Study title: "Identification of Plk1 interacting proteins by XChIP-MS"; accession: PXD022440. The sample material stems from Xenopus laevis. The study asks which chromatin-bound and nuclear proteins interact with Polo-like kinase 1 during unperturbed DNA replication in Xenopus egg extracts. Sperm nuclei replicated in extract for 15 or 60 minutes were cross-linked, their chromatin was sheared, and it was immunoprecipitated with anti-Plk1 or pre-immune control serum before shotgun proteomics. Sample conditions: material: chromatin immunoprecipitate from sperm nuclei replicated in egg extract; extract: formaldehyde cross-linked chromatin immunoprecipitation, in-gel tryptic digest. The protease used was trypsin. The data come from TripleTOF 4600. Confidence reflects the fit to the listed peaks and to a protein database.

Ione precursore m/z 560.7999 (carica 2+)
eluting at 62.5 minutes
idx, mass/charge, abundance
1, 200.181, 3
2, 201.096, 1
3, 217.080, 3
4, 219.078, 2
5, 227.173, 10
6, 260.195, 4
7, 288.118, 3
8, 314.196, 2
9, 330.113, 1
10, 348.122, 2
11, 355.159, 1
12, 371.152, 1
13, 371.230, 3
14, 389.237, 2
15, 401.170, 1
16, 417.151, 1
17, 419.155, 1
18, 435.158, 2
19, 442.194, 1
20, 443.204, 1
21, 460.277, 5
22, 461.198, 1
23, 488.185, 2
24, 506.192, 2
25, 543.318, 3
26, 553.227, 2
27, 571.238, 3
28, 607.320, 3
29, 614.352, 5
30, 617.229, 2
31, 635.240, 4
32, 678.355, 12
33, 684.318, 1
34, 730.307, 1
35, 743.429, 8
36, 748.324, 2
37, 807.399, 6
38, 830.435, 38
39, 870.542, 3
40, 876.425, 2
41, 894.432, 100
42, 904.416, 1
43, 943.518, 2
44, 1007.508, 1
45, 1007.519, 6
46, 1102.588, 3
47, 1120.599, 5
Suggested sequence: LISEAM(ox)AELK, 0.99
Modifications: oxidation on M6; Theoretical neutral mass: 1119.5846 Da; Precursor mass error: +0.6 ppm; Residues the ladder does not order: L9-K10
Ions assigned:
ion	m/z
y2	260.195
y3	389.237
y4	460.277
y5	607.320
y6	678.355
y7	807.399
y8	894.432
y9	1007.508
b2	227.173
y3-H2O	371.230
y5-CH4SO	543.318
y6-CH4SO	614.352
y8-H2O	876.425
precursor	1120.599
internal AM(ox)	219.078
internal SEA	288.118
internal EAM(ox)-H2O	330.113
internal EAM(ox)	348.122
internal SEAM(ox)	435.158